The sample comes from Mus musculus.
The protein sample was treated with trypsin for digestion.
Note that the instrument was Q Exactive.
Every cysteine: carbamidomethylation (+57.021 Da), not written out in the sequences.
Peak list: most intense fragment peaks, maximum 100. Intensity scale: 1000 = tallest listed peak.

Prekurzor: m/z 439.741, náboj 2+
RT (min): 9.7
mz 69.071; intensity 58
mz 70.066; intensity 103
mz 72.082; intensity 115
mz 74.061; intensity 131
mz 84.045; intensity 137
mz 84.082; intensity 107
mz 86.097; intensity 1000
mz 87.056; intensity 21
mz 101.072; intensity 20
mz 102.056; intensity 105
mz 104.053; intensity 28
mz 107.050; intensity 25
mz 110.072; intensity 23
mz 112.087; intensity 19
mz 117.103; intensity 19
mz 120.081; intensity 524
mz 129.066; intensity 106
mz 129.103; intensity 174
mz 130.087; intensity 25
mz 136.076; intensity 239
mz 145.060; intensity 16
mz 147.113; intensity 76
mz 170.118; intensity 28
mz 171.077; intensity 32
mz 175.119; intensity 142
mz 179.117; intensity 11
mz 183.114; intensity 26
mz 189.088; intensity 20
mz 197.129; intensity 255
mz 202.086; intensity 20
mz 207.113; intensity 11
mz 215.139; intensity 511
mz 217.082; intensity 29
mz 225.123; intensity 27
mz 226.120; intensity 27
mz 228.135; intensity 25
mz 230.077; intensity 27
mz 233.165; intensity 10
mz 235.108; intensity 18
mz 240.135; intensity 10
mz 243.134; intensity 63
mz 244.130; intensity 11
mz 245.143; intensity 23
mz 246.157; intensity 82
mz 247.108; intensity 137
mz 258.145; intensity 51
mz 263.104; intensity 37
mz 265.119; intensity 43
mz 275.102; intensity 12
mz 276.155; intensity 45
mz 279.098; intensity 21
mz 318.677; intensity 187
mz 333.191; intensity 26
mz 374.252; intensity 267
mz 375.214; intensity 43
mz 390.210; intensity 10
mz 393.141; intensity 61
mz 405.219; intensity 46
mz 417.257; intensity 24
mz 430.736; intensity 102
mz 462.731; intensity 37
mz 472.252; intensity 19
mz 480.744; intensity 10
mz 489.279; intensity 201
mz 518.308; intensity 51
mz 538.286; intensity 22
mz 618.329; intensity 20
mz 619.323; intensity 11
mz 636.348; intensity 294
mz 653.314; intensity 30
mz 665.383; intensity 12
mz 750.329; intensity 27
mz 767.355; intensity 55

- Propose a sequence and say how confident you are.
  - EIFDKAR (99%)

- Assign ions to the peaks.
  86.097 immonium L/I, 120.081 immonium F, 215.139 a2, 636.348 y5, 374.252 y3, 489.279 y4, 318.677 y5²⁺, 175.119 y1, 84.045 immonium E-H2O, 84.082 immonium K-NH3, 102.056 a1, 430.736 prec-H2O²⁺, 246.157 y2, 243.134 b2, 263.104 internal FD, 225.123 b2-H2O, 245.143 y4²⁺, 112.087 immonium R-NH3, 472.252 y4-NH3, 235.108 internal FD-CO, 619.323 y5-NH3, 244.130 internal DK

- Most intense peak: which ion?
  Assignment for m/z 86.097: immonium L/I, i.e. the immonium ion of leucine or isoleucine.

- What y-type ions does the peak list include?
  y1, y2, y3, y4 and y5.